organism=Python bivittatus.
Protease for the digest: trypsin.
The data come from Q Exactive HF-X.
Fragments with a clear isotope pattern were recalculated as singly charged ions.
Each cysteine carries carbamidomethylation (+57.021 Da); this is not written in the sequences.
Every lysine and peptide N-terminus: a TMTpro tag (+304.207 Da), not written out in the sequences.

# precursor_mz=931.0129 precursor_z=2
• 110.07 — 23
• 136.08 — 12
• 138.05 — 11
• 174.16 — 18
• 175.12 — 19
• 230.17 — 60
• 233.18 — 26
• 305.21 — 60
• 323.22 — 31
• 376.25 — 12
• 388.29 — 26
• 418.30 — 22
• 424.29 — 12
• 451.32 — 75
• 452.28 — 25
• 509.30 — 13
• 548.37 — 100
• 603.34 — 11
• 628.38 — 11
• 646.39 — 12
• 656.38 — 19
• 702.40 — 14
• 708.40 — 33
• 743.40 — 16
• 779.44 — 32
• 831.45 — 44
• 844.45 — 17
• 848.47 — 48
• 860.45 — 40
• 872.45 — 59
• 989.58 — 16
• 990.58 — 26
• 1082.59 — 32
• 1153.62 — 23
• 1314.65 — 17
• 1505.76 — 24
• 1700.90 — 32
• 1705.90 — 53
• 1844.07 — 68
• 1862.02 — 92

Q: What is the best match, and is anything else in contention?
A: FGFSEPIACPK
Estimated probability: 99%
Also possible: nothing close

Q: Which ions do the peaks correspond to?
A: y1 +K (451.32); y2 +P (548.37); y3 +C (708.40); y4 +A (779.44); y6 +PI (989.58); y8++ +SE (603.34); b1 +F (452.28); b2 +G (509.30); b3 +F (656.38); b4 +S (743.40); b5 +E (872.45); b7 +PI (1082.59); b8 +A (1153.62); a1 (424.29); a3 (628.38); a5 (844.45); intact tag (305.21)

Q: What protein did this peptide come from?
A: E1 ubiquitin-activating enzyme (UBA1, A0A9F5IFX0), residues 935 to 945.

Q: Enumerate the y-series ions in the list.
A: y1, y2, y3, y4, y6 and y8.